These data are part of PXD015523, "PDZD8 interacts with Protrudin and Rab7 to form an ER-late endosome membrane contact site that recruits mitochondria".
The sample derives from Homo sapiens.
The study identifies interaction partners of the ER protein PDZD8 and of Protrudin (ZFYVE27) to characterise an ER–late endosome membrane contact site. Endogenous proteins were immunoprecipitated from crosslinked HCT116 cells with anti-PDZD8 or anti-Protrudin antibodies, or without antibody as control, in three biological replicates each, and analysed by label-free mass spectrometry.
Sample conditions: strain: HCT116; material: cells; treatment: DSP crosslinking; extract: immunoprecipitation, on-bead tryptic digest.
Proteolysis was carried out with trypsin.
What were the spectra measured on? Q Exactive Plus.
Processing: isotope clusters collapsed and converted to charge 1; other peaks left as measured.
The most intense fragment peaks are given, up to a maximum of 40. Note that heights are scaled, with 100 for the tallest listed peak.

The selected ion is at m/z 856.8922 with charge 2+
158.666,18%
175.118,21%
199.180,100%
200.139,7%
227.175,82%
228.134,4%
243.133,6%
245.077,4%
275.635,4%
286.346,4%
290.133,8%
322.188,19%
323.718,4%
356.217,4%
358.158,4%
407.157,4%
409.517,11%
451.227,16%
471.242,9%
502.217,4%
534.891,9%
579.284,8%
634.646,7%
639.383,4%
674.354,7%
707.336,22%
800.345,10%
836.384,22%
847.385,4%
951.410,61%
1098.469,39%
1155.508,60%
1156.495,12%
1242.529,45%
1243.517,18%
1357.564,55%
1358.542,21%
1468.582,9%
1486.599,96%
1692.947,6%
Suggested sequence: ILEDSGFDEQQEFR
Assignment confidence: 0.99
Formula: C74H109N19O28
Theoretical neutral mass: 1711.7689 Da
Mass error: +0.5 ppm
Intensity explained: 82%
Bond coverage: 13 of 13
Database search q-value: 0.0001
Source protein: TBC1 domain family member 4 (TBC1D4, O60343)
Residues the ladder does not order: none
Matched peaks: 175.118 (y(1)), 199.180 (a(2)), 227.175 (b(2)), 243.133 (internal LE), 245.077 (internal ED), 322.188 (y(2)), 356.217 (b(3)), 358.158 (internal LED), 451.227 (y(3)), 471.242 (b(4)), 579.284 (y(4)), 707.336 (y(5)), 800.345 (y(13)^2+), 836.384 (y(6)), 951.410 (y(7)), 1098.469 (y(8)), 1155.508 (y(9)), 1242.529 (y(10)), 1357.564 (y(11)), 1468.582 (y(12)-18), 1486.599 (y(12))